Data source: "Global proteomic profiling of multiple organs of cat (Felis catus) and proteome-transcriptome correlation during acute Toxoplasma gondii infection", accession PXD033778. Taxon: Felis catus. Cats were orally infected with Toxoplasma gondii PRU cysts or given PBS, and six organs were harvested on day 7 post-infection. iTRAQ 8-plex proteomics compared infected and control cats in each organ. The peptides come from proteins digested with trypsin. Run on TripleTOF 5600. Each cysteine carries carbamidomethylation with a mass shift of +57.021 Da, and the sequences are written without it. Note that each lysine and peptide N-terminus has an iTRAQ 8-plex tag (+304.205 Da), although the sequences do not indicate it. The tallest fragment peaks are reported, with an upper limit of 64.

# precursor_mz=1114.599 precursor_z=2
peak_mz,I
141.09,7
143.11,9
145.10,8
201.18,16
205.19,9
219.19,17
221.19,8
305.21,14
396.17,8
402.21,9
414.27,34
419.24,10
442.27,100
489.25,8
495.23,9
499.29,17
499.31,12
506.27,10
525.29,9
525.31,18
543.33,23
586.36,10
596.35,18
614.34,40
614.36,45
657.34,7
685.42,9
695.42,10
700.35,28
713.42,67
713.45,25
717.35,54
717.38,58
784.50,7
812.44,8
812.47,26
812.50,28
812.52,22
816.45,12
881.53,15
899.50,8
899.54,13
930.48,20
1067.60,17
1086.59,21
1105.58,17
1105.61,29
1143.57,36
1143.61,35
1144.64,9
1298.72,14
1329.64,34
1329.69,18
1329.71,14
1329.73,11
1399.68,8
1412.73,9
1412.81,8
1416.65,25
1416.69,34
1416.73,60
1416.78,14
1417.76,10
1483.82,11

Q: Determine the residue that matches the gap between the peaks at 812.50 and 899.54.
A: Measured gap 87.04 versus residue mass 87.03: a match to serine (S).

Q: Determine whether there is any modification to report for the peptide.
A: No.

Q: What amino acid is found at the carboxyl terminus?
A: R, arginine.

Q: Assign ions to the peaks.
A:
ion	m/z
y3-NH3	402.21
a1	414.27
y3	419.24
b1	442.27
y4-NH3	489.25
y4	506.27
b2-H2O	525.31
b2	543.33
a3	586.36
b3-H2O	596.35
b3	614.36
b4-H2O	695.42
y6-NH3	700.35
b4	713.42
y6	717.38
a5	784.50
b5	812.50
y7	816.45
b6-H2O	881.53
b6	899.54
y8	930.48
b7-H2O	1067.60
y10	1086.59
precursor-H2O^2	1105.58
y11	1143.61
b10	1298.72
y12	1329.69
y13-NH3	1399.68
y13	1416.69

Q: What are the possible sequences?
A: HTAVVSWGGVNVPNSPFR
Confidence in the match: 0.99